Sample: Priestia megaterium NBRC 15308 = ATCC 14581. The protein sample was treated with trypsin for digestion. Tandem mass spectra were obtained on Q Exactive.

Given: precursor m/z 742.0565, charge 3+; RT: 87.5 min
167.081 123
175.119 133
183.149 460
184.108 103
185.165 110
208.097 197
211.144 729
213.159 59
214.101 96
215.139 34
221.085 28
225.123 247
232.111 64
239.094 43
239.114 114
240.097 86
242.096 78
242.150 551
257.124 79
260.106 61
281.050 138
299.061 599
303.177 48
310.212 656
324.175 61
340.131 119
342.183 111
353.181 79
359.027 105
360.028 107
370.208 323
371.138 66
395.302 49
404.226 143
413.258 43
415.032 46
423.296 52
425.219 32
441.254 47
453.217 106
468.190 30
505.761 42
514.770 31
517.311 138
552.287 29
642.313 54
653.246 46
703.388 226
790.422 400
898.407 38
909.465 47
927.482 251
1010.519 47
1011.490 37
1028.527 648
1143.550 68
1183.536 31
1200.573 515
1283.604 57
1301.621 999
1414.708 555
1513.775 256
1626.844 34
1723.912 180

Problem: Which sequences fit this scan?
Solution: LQQMPLVITGDTHSWLTQR [very high]

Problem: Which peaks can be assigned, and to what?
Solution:
- 175.12: y1
- 183.15: int(PL-CO)
- 185.17: int(LV-CO)
- 211.14: int(PL)
- 213.16: int(LV)
- 215.14: int(IT)
- 225.12: b2-NH3
- 232.11: int(QM-CO)
- 239.11: int(TH)
- 242.15: b2
- 257.12: int(QQ)
- 260.11: int(QM)
- 303.18: y2
- 310.21: int(PLV)
- 342.18: int(MPL)
- 353.18: b3-NH3
- 370.21: b3
- 404.23: y3
- 423.30: int(PLVI)
- 441.25: int(MPLV)
- 505.76: y8-H2O++
- 514.77: y8++
- 517.31: y4
- 642.31: y11-H2O++
- 703.39: y5
- 790.42: y6
- 909.47: y7-H2O
- 927.48: y7
- 1010.52: y8-H2O
- 1028.53: y8
- 1143.55: y9
- 1200.57: y10
- 1283.60: y11-H2O
- 1301.62: y11
- 1414.71: y12
- 1513.78: y13
- 1723.91: y15

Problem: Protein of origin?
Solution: Isopentenyl-diphosphate delta-isomerase (fni, A0A0B6AL84), residues 321 to 339.